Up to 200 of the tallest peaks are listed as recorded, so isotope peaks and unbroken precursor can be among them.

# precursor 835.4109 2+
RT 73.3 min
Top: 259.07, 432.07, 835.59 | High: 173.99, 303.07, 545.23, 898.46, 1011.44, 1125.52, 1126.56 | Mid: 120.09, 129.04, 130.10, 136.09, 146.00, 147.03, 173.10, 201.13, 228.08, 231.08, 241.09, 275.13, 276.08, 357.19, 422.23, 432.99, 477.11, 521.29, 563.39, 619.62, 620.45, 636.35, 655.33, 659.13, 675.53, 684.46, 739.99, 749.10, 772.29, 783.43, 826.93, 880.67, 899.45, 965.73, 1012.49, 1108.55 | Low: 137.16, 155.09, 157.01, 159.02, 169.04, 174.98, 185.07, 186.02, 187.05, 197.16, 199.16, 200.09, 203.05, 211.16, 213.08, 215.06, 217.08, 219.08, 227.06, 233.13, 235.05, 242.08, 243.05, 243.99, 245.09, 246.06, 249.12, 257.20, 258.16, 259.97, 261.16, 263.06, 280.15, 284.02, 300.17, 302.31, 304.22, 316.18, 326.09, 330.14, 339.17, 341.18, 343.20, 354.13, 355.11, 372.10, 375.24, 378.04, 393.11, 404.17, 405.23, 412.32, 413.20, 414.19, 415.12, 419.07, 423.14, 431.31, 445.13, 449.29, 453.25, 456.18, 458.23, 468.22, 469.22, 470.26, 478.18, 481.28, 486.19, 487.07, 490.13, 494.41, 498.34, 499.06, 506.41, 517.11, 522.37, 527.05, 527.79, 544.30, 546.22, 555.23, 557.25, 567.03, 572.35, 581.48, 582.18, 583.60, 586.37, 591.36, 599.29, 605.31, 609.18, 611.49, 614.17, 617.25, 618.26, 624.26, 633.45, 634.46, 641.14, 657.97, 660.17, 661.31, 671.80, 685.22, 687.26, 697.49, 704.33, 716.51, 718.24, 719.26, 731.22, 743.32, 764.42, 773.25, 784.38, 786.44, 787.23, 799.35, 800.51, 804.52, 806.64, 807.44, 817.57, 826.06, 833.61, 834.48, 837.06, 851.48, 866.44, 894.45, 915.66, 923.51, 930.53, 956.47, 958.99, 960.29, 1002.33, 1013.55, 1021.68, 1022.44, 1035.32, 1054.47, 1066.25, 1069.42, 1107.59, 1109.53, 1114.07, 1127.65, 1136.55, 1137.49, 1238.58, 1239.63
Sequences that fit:
- (ac)-MEELNIDFDVFKK [confident, 99%]
Modified residues: acetylation on the N-terminus | Mass error: +0.2 ppm | Matched intensity: 43% | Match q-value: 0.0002 | Species: Saccharomyces cerevisiae | Precursor neutral mass: 1668.807 Da | Stretches of unproven order: none
Annotation:
- imm(F), 120.09
- y1-H2O, 129.04
- a1, 146.00
- y1, 147.03
- b1, 173.99
- y2-NH3, 258.16
- y2, 275.13
- b2, 303.07
- y3, 422.23
- y3 isotope, 423.14
- b3, 432.07
- b3 isotope, 432.99
- y4, 521.29
- y4 isotope, 522.37
- b4, 545.23
- b4 isotope, 546.22
- y9++, 563.39
- y5-H2O, 618.26
- y5, 636.35
- b5, 659.13
- b5 isotope, 660.17
- y11++, 684.46
- y12++, 749.10
- b6, 772.29
- b6 isotope, 773.25
- y6, 783.43
- y6 isotope, 784.38
- y7, 898.46
- y7 isotope, 899.45
- y8, 1011.44
- y8 isotope, 1012.49
- y9-NH3, 1108.55
- y9, 1125.52
- y9 isotope, 1126.56
- y10, 1238.58

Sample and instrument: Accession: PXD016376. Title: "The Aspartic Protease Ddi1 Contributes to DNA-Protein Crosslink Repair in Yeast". The sample originates from Saccharomyces cerevisiae. Sample conditions: material: chromatin fraction. The enzyme used for digestion was trypsin. The fragmentation method was HCD, and the measurements were made on Orbitrap Fusion. Low-resolution MS/MS; allow 0.5 m/z on fragment masses.